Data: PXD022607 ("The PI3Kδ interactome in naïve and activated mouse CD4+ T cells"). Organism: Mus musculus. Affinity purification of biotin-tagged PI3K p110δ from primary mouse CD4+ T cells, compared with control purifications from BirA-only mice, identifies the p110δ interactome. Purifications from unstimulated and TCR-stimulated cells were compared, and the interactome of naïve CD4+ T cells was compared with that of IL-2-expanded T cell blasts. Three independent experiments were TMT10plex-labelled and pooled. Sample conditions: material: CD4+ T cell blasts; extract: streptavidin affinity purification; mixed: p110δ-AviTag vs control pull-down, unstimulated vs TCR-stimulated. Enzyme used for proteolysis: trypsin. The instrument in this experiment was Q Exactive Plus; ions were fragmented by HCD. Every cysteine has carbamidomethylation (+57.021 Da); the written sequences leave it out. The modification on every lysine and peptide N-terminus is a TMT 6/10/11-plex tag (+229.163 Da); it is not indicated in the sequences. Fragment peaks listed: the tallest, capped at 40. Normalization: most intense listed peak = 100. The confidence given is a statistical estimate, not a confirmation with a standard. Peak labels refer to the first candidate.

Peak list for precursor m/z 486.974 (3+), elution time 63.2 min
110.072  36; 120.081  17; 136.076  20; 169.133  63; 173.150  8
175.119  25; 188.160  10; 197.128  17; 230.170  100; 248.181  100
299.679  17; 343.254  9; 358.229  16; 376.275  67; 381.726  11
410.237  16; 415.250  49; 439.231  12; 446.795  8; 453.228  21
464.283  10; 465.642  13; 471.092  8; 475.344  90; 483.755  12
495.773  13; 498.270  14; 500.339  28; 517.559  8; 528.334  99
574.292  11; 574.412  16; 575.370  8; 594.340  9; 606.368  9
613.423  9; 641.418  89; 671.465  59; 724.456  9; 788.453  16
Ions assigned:
y1: 376.275
y2: 475.344
y3: 574.412
y4: 671.465
b1: 358.229
b2: 415.250
b3: 528.334
b4: 641.418
b5: 788.453
b5-64: 724.456
a3: 500.339
a4: 613.423
p-64(3+): 465.642
internal-PV-28: 169.133
internal-PV: 197.128
cleaved tag: 230.170
Sequences that fit:
1. QGLLM[Oxidation]PVVK 0.99
Modifications: oxidation on M5
Molecular formula: C61[13C]8H121N13[15N]2O16S
Monoisotopic mass: 1457.9046 Da
Cleavages seen: 8 of 8
Protein match: DNA polymerase delta catalytic subunit (Pold1, P52431)
Protein's organism: Mus musculus
Residues whose order the peaks leave open: none